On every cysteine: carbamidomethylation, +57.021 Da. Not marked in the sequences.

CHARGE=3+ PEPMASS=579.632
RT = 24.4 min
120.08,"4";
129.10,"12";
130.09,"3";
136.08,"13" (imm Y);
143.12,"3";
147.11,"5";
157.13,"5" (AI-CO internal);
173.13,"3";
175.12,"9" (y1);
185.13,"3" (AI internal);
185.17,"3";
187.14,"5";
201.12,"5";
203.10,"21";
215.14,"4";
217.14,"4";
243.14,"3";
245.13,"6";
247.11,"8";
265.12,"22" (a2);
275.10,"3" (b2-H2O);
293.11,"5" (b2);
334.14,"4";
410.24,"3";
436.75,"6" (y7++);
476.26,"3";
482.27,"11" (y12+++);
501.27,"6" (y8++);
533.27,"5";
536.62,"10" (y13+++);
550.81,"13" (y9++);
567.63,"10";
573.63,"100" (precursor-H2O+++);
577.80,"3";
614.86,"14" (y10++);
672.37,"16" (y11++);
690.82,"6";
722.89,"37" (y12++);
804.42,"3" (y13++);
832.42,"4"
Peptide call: EYTDKVEAIREVER (99%)
Modifications: none
Monoisotopic mass: 1735.8741 Da
Bonds covered: 8 of 13
Observed mass: 1735.874 Da

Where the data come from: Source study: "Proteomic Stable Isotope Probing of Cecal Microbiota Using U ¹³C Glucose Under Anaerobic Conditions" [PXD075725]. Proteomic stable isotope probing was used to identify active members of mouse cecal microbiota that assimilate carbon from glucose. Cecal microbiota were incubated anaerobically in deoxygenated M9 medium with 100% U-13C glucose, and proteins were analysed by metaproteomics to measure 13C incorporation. Recorded for this sample: organism: mouse cecal microbiota; treatment: 100% U-13C glucose labelling; medium: deoxygenated M9 medium with 0.3 g/L sodium thioglycolate; setting: anaerobic incubation. The digesting enzyme was trypsin. Peptides were fragmented with HCD and the spectra were recorded on Orbitrap Fusion Lumos.